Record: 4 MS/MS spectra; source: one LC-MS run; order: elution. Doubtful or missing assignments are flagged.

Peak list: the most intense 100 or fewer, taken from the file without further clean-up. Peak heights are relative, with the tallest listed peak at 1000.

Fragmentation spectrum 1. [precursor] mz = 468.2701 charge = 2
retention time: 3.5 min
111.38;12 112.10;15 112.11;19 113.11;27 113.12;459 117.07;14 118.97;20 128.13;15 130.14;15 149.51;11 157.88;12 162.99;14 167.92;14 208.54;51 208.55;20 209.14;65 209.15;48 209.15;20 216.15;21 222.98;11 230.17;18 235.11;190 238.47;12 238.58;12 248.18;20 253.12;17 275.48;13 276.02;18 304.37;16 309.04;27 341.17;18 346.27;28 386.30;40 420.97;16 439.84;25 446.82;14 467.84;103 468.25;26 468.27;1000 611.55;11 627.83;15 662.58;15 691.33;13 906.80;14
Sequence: not identified

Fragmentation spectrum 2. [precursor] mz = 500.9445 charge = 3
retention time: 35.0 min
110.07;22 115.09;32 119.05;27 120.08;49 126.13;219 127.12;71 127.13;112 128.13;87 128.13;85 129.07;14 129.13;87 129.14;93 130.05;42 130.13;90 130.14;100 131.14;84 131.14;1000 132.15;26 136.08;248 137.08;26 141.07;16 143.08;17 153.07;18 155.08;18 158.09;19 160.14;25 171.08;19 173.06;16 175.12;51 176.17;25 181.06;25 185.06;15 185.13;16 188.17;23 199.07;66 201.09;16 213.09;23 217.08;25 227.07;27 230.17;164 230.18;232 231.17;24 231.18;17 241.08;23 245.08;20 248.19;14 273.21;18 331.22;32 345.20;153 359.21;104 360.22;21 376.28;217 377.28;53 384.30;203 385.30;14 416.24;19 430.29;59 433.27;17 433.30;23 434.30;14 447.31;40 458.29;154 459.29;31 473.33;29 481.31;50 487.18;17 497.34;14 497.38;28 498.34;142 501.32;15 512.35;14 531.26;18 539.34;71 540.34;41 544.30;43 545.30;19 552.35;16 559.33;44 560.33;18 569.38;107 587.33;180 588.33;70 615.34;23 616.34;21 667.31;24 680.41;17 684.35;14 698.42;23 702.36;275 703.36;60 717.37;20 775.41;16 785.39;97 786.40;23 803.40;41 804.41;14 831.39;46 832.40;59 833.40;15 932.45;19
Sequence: no peptide assigned

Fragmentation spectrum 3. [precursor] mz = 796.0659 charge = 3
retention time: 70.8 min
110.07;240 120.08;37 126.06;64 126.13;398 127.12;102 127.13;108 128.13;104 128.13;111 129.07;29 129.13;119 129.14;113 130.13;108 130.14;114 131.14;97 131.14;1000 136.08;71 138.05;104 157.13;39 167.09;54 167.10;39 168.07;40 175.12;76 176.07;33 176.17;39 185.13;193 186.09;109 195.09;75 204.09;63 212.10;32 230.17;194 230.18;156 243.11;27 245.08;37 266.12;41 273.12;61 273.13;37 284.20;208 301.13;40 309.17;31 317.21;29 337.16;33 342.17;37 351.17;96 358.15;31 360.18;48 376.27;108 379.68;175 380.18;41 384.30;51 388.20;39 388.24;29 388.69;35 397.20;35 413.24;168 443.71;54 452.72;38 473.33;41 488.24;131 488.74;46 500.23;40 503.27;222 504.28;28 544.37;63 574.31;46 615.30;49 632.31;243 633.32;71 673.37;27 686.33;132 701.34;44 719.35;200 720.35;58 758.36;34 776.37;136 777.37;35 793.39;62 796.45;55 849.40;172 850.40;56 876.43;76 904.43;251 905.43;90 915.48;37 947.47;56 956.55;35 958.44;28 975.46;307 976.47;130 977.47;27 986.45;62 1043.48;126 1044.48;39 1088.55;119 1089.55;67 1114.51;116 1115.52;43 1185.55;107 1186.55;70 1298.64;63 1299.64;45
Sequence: unidentified

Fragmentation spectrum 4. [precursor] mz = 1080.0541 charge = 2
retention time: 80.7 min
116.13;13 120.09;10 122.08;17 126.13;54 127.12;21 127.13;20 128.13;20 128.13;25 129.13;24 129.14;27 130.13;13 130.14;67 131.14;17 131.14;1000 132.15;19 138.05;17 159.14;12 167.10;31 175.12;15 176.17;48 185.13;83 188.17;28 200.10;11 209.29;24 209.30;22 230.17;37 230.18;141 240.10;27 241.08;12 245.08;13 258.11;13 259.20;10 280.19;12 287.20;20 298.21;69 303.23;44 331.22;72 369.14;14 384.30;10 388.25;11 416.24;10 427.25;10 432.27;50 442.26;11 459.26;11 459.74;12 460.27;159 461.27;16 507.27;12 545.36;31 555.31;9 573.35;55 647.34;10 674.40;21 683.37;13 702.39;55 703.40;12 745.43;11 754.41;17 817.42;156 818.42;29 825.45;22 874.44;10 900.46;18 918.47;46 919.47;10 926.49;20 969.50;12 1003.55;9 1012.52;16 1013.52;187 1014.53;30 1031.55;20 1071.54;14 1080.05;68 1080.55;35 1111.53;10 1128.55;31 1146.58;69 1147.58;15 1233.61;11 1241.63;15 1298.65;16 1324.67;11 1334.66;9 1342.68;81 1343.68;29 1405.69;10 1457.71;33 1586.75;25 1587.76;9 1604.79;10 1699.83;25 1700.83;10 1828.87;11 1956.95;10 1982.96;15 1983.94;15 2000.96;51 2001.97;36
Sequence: no reliable match

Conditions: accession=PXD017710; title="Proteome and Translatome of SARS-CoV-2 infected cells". Organism of origin: Homo sapiens. Conditions of this sample: run type: fraction series; material: cells; fraction: 1. The peptides come from proteins digested with trypsin. Tandem mass spectra were obtained on Q Exactive HF by means of HCD fragmentation.